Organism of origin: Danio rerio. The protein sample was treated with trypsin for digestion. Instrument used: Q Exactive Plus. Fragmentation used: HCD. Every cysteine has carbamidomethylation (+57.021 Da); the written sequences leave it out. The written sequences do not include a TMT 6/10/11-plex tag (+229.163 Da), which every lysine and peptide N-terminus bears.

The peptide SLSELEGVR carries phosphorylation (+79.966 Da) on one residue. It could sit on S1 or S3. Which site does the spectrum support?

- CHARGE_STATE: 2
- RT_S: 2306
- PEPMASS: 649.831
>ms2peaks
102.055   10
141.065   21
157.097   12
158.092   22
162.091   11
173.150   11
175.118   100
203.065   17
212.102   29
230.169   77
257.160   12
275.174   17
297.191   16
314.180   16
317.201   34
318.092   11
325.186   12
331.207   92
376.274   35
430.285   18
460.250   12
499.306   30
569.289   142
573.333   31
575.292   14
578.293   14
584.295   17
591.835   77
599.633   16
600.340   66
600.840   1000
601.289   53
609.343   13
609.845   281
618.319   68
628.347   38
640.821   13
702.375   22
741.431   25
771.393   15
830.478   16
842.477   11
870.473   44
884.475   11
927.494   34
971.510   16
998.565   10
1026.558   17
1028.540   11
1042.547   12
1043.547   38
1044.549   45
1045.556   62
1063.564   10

The modification lies on S3, hence SLS(+79.97)ELEGVR. Ion(s) b1 at 317.201 and b2 at 430.285: match for S3, no match for S1.

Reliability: 99%
Labelled peaks: 102.06 is immonium E; 157.10 is int. GV; 158.09 is y1-NH3; 175.12 is y1; 230.17 is cleaved tag; 257.16 is y2-NH3; 314.18 is y3-NH3; 317.20 is b1; 331.21 is y3; 430.29 is b2; 460.25 is y4; 499.31 is b3-H3PO4; 569.29 is a3; 573.33 is y5; 600.84 is p-H3PO4 2+; 628.35 is b4-H3PO4; 640.82 is p-H2O 2+; 702.38 is y6; 741.43 is b5-H3PO4; 771.39 is y7-H3PO4; 870.47 is b6-H3PO4; 884.48 is y8-H3PO4; 927.49 is b7-H3PO4; 1026.56 is b8-H3PO4